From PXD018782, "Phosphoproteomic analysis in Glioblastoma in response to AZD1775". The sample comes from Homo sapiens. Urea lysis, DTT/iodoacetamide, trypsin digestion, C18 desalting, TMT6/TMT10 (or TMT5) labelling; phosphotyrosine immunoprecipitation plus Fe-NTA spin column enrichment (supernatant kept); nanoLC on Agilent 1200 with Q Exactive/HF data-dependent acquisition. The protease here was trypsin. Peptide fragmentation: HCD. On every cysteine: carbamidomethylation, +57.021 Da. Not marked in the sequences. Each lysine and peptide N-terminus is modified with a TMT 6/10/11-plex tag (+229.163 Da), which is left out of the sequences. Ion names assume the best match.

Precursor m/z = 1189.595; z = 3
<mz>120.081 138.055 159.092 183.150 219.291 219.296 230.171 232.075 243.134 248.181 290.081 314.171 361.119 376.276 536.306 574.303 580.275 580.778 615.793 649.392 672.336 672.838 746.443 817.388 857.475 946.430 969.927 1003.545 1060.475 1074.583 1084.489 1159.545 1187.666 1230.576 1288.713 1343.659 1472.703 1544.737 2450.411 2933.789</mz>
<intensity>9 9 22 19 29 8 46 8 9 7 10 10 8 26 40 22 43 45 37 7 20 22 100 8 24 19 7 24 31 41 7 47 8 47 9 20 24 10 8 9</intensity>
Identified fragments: 376.276 -> y1 +K; 536.306 -> y2 +C; 649.392 -> y3 +I; 746.443 -> y4 +P; 1003.545 -> y6 +EQ; 1074.583 -> y7 +A; 1187.666 -> y8 +L; 1288.713 -> y9 +T; 574.303 -> b3 +TQD; 817.388 -> b5 +QD; 946.430 -> b6 +E; 1060.475 -> b7 +N; 1159.545 -> b8 +V; 1230.576 -> b9 +A; 1343.659 -> b10 +L; 1472.703 -> b11 +E; 857.475 -> y5-NH3; 232.075 -> int AC; 243.134 -> int LE; 290.081 -> int CE; 314.171 -> int ALE; 361.119 -> int EAC; 120.081 -> imm F; 159.092 -> imm W; 230.171 -> intact tag
First choice: TQDQDENVALEACEFWLTLAEQPICK 0.99
Modifications: only the fixed ones; Calculated mass: 3565.7475 Da; Explained intensity: 69%; Bonds covered: 16 of 25; Precursor neutral mass: 3565.763 Da